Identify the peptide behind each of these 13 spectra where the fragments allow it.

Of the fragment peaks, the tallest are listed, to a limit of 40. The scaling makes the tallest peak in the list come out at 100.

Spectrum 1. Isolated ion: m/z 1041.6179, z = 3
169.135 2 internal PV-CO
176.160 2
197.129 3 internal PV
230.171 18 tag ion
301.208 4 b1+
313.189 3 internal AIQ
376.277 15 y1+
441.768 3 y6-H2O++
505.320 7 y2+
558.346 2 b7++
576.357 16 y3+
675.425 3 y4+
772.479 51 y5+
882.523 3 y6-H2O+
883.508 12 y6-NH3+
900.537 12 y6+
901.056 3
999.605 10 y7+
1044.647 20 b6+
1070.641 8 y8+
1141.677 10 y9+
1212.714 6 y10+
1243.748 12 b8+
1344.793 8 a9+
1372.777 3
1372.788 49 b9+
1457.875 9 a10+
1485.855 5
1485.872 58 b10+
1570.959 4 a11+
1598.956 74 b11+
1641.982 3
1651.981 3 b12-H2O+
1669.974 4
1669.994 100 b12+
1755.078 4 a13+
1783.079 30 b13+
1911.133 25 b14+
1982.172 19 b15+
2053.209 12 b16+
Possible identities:
  (+229.16)-ALSAK(+229.16)DAQELLAIQAAAVQPVAEK(+229.16) (prob. 0.99)

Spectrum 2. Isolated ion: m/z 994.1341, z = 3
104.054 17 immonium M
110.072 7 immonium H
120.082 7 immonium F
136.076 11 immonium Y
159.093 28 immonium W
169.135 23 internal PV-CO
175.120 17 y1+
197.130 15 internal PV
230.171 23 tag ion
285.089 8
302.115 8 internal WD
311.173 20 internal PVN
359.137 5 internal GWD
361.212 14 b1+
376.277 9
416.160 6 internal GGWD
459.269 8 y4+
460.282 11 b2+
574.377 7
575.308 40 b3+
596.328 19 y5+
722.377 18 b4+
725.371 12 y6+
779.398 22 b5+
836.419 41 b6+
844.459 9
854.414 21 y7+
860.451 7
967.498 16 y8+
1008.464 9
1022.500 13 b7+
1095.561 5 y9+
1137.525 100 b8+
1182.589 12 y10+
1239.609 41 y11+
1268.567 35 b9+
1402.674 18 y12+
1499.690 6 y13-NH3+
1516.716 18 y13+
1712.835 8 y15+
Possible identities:
  (+229.16)-MVDFGGWDMPVNYGSQIEEHNAVR (prob. 0.99)

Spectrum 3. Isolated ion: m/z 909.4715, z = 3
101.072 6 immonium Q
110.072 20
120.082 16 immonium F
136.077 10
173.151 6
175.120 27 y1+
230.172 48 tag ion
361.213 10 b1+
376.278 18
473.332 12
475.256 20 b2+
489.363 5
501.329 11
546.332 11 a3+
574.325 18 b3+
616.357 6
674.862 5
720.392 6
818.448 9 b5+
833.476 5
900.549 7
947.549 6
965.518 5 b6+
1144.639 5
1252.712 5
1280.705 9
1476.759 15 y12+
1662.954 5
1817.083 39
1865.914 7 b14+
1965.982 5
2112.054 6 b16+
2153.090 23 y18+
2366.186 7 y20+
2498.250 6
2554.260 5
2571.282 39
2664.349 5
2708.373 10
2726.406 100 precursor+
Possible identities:
  (+229.16)-MNVPFFLGDESRNEVFLQQAR (prob. 0.90)

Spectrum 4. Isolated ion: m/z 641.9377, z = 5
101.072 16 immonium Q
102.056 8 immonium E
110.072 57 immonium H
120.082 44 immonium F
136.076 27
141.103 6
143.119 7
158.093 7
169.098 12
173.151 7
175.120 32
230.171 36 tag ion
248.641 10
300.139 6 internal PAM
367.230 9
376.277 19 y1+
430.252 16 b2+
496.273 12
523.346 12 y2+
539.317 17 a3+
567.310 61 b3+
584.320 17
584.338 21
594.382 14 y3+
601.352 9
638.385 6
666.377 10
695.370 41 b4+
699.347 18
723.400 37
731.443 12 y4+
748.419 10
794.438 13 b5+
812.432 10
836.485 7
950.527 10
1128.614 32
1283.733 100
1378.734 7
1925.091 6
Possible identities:
  (+229.16)-AEHQVVEAPAMVFEHQDDVLHAFK(+229.16) (prob. 0.90)

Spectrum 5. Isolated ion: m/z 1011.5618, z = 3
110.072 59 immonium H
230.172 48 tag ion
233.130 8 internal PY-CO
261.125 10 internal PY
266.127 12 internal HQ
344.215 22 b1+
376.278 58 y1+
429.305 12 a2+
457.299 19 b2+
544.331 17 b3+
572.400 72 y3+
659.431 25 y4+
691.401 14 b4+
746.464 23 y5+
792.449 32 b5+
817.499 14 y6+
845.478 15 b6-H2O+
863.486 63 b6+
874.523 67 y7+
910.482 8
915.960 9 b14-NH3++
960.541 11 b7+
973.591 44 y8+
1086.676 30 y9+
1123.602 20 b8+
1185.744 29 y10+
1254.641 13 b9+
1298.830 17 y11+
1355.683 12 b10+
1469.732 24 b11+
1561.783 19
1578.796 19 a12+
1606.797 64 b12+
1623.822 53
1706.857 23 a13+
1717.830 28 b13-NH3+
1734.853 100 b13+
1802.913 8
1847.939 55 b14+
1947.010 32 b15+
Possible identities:
  (+229.16)-NISFTAPYMTNHQIVIVGASSPVK(+229.16) (prob. 0.99)

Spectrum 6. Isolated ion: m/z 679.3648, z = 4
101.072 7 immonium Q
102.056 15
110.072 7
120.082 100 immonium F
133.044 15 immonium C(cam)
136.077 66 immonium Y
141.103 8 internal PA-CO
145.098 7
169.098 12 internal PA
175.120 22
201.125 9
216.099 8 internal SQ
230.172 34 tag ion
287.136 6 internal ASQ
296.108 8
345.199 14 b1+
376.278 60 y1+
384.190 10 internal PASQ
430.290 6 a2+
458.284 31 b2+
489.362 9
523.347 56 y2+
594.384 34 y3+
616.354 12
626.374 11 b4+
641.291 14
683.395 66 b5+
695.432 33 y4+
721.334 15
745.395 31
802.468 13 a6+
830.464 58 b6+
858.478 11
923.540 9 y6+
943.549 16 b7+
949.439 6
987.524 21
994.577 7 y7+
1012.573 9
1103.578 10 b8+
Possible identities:
  (+229.16)-DIPAGFLC(+57.02)YPASQAADITAFK(+229.16) (prob. 0.99)

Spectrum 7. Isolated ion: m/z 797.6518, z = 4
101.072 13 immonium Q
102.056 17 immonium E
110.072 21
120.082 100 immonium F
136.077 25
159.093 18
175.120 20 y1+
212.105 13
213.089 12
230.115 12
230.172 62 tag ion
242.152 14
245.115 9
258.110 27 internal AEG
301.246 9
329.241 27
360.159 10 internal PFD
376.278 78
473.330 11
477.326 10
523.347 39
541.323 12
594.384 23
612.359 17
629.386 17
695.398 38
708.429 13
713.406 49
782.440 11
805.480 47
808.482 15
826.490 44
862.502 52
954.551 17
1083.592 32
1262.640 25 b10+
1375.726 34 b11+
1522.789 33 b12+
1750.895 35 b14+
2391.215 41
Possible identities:
  (+229.16)-GRFEQAEGGTLFLDEIGDM(+15.99)PFDLQTR (prob. 0.55)
  (+229.16)-AAPHAHSAADPVRGADTSLSSRDNQPSSR (prob. 0.15)
More than one peptide fits the precursor and some of the fragments.

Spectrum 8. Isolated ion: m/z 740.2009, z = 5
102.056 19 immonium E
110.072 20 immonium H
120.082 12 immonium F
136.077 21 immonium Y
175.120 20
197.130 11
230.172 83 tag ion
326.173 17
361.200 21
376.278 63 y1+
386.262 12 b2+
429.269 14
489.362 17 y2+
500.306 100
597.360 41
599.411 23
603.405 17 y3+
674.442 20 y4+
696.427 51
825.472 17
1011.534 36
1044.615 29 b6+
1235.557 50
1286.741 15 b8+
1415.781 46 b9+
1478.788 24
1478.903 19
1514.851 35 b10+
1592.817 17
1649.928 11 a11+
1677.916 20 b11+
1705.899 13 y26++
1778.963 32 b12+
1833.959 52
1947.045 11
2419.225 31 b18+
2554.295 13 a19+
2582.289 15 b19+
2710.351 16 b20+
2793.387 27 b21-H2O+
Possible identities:
  (+229.16)-GVADK(+229.16)DIEEVYTPFGHSDYQTIVANIK(+229.16) (prob. 0.99)

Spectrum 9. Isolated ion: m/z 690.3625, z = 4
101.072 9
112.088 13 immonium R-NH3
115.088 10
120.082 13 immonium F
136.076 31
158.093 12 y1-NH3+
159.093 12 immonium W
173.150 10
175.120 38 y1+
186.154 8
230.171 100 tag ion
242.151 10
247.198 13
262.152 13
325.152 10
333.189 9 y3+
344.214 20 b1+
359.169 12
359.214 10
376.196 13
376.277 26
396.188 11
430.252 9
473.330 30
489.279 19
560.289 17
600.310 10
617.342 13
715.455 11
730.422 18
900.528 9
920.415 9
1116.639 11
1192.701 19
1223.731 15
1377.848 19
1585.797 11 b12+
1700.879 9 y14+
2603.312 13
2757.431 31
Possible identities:
  (+229.16)-NWTEAARPPAFDK(+229.16)APEGETGR (prob. 0.90)

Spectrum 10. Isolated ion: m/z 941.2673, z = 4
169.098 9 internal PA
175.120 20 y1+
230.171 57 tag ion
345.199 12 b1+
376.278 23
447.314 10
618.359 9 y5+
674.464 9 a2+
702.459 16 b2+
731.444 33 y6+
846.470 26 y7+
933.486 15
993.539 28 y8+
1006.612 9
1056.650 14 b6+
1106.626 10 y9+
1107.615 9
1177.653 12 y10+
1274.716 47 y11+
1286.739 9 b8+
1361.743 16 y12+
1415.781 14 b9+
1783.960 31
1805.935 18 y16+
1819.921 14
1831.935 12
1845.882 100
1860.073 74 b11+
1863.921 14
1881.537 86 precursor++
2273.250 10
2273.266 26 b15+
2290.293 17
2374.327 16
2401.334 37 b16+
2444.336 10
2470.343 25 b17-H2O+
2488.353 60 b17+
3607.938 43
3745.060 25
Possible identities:
  (+229.16)-DK(+229.16)PGTVTEESK(+229.16)PSTQQSPALFDLTTLQR (prob. 0.99)

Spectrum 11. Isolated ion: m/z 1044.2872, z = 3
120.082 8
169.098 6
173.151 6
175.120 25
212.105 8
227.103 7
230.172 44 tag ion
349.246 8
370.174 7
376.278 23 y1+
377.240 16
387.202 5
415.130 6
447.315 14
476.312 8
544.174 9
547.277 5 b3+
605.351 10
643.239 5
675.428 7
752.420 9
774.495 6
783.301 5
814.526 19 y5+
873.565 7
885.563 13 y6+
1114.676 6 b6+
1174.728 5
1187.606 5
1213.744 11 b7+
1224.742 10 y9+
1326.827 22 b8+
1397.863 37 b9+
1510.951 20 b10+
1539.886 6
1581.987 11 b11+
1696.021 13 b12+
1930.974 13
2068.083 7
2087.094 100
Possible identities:
  (+229.16)-MADK(+229.16)PLVLALANPNPEIAPELVK(+229.16) (prob. 0.99)

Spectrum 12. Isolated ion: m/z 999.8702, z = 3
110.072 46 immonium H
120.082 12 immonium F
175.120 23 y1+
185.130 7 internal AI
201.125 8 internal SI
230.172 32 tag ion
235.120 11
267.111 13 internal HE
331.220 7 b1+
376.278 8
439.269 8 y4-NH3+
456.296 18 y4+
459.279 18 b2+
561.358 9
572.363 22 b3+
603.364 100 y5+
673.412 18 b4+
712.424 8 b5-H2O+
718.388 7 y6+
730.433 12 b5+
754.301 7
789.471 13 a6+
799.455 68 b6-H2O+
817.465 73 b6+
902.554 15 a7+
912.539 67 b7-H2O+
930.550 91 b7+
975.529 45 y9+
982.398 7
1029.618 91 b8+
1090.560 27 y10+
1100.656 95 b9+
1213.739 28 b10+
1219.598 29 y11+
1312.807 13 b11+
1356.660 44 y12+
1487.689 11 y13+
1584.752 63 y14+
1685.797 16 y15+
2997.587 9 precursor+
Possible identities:
  (+229.16)-TQITGSIVAIVTPMHEDGSLDFPALR (prob. 0.99)

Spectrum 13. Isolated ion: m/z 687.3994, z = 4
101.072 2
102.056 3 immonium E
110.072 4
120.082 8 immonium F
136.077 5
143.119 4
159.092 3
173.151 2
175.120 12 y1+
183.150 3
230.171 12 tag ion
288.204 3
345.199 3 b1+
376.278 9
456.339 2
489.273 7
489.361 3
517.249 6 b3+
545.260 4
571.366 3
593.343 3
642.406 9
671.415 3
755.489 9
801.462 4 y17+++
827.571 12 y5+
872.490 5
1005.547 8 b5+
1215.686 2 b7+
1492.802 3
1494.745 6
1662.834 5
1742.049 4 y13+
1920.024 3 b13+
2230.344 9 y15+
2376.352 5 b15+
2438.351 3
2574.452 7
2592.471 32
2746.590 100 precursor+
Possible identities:
  (+229.16)-DGDMK(+229.16)PLFETVLDK(+229.16)VPVR (prob. 0.90)

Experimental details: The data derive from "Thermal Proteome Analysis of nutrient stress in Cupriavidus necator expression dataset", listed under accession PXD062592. The sample was sourced from Cupriavidus necator H16. Protease used: trypsin. Note that the instrument was Q Exactive. Peaks come from MaxQuant's processed lists, in which most multiply charged fragments are given as 1+.